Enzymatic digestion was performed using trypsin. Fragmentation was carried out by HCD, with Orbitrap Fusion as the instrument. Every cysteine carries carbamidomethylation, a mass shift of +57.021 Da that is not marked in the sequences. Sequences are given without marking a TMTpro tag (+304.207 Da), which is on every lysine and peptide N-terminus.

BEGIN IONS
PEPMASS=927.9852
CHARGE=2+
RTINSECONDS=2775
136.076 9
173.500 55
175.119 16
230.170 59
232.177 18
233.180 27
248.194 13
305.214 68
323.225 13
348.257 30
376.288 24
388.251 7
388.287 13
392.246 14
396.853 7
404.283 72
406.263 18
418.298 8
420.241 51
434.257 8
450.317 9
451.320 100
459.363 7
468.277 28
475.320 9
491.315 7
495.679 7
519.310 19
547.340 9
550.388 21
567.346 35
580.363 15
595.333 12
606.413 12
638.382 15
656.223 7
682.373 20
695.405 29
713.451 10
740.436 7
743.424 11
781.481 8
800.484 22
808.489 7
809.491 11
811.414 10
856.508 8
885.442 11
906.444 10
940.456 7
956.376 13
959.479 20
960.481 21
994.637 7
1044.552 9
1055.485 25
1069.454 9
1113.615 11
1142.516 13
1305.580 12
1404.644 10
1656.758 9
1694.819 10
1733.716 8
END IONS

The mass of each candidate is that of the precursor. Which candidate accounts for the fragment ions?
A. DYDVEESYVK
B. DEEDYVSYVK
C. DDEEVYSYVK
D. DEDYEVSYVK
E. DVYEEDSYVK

Candidate E. Matched ions (b and y): 9 for A, 9 for B, 9 for C, 9 for D and 14 for E.

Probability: 0.99
Peak assignments:
ion	m/z
y1	451.32
cleaved tag	305.21
b1	420.24
b6	1055.49
y4	800.48
y2	550.39
b3	682.37
b2	519.31
a1	392.25
b7	1142.52
b8	1305.58
b4	811.41
b9	1404.64
y3	713.45
imm. Y	136.08
y6	1044.55
a2	491.32
b5	940.46